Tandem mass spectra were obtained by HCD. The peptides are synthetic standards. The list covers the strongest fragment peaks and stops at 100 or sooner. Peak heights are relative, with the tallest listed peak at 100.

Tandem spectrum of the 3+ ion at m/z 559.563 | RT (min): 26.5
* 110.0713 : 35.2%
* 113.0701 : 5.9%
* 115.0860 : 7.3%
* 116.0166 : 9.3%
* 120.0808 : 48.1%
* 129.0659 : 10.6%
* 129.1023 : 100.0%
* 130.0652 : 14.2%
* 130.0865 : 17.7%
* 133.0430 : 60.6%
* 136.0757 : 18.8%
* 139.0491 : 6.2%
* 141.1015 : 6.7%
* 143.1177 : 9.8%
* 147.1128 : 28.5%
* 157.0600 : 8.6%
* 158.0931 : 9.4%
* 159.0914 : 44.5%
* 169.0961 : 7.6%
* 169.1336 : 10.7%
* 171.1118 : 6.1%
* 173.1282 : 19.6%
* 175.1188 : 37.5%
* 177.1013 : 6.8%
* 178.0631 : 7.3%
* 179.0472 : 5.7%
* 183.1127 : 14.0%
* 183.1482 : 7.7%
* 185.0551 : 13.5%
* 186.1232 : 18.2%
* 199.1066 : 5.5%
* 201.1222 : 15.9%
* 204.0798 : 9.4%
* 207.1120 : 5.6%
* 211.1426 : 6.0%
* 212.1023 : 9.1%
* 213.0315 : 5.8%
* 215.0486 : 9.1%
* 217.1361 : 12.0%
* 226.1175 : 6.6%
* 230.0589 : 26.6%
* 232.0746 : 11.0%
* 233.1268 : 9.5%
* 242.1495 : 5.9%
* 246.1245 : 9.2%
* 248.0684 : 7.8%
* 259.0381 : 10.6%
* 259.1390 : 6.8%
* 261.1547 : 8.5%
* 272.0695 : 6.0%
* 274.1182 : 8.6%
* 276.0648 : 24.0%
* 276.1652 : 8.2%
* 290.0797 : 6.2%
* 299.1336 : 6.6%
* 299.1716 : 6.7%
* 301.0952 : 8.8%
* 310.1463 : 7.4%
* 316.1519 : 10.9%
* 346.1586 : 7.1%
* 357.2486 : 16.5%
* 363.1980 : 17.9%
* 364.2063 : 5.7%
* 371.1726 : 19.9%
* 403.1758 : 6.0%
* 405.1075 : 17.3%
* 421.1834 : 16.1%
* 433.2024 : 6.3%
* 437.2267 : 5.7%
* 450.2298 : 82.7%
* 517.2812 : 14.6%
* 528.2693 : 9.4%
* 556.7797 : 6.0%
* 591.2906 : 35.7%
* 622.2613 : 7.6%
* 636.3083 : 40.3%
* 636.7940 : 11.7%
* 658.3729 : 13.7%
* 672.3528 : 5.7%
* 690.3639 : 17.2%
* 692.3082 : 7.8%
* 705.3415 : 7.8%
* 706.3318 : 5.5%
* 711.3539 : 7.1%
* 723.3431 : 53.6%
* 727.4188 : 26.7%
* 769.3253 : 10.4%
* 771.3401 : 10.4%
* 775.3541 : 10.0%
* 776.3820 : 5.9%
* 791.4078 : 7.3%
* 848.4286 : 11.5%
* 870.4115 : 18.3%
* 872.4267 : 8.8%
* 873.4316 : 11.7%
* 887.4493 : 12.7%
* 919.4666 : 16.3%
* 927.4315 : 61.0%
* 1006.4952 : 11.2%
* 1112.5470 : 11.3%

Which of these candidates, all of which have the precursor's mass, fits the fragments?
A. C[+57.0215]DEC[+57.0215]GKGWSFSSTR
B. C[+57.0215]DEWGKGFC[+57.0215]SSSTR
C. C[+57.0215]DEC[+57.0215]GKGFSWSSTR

Final answer: C, C[+57.0215]DEC[+57.0215]GKGFSWSSTR. Looking at matched b and y ions, we get 12 for A, 7 for B and 14 for C.

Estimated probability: 0.99
Explained peaks: y1 175.1188 | y2 276.1652 | y3 363.1980 | y4 450.2298 | y5 636.3083 | y6 723.3431 | y7 870.4115 | y8 927.4315 | y9^2 528.2693 | y10 1112.5470 | y10^2 556.7797 | y11^2 636.7940 | b2 276.0648 | b3 405.1075 | y1-NH3 158.0931 | y2-NH3 259.1390 | y4-NH3 433.2024 | y5-NH3^2 310.1463 | y12-H2O^2 692.3082 | a1 133.0430 | a2 248.0684 | int(C[+57.0215]GKG) 403.1758 | int(FSW) 421.1834 | immonium F 120.0808 | immonium W 159.0914